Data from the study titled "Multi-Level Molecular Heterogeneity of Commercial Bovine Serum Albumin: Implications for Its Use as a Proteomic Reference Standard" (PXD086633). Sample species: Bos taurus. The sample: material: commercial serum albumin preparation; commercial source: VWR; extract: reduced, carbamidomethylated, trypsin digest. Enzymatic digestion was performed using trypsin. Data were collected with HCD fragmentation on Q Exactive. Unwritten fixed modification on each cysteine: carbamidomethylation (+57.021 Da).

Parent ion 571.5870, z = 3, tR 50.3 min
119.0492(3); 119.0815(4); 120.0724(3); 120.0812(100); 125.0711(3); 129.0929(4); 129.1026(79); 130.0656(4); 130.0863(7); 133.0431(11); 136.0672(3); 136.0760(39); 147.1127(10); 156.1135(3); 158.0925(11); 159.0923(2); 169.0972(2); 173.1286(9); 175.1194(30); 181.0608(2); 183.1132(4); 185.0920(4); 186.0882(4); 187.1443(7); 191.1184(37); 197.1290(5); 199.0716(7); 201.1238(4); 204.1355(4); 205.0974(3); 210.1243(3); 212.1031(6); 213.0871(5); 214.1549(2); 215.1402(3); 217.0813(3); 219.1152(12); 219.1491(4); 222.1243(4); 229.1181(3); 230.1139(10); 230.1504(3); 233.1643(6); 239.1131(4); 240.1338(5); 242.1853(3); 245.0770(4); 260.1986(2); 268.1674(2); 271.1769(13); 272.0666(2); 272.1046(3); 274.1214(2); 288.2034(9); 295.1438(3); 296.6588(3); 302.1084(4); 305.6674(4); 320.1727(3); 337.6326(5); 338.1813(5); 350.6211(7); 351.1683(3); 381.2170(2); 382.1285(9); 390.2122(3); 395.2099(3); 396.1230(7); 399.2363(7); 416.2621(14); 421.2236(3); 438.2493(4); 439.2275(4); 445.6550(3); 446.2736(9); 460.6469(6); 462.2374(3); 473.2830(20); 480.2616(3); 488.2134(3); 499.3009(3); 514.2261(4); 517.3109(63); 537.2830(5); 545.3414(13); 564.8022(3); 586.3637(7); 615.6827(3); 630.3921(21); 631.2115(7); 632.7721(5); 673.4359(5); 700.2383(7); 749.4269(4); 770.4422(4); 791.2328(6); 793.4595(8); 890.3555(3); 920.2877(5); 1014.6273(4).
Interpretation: AFLDCCEYITQLR, carrying an aluminium ion in place of three protons (+23.958 Da) at an undetermined site (90%)
Neutral mass: 1711.739 Da
Identified fragments: 120.0812: Imm-F, 133.0431: Imm-C(cam), 136.0760: Imm-Y, 158.0925: y1-NH3, 175.1194: y1, 187.1443: internal-IT-CO, 191.1184: a2, 197.1290: internal-IT-H2O, 212.1031: internal-TQ-H2O, 215.1402: internal-IT, 219.1152: b2, 230.1139: internal-TQ, 271.1769: y2-NH3, 288.2034: y2, 399.2363: y3-NH3, 416.2621: y3, 499.3009: y4-H2O, 517.3109: y4, 630.3921: y5, 631.2115: b5, 793.4595: y6, 920.2877: b7